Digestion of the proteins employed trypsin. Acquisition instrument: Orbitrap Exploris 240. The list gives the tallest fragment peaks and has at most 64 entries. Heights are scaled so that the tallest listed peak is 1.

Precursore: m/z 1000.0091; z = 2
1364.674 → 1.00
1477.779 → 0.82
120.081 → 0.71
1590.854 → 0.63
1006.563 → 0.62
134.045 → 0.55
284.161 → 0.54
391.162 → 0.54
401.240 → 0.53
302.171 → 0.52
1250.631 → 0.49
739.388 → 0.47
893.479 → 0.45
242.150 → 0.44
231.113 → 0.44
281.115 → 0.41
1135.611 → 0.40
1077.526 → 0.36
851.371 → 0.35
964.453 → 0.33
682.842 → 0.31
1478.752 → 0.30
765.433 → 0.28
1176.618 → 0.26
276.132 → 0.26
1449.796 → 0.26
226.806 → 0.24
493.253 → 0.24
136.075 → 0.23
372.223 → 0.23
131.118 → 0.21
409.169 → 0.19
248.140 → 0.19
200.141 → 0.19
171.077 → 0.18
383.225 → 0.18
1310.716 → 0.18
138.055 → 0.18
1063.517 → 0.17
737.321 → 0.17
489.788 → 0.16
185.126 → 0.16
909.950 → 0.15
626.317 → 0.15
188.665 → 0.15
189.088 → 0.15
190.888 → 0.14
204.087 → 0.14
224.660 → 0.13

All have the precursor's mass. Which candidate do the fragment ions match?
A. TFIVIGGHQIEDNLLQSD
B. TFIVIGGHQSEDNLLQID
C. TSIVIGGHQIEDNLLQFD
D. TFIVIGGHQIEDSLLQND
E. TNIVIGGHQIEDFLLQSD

Select C (TSIVIGGHQIEDNLLQFD).

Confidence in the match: very strong, 99%
Peak labels: {"120.08": "imm(F)", "134.05": "y1+", "171.08": "b2-H2O+", "189.09": "b2+", "242.15": "int(QI)", "248.14": "int(QF-CO)", "276.13": "int(QF)", "281.12": "y2+", "284.16": "b3-H2O+", "302.17": "b3+", "383.23": "b4-H2O+", "391.16": "y3-H2O+", "401.24": "b4+", "409.17": "y3+", "682.84": "b13++", "739.39": "b14++", "765.43": "b8+", "893.48": "b9+", "1006.56": "b10+", "1135.61": "b11+", "1250.63": "b12+", "1364.67": "b13+", "1477.78": "b14+", "1590.85": "b15+"}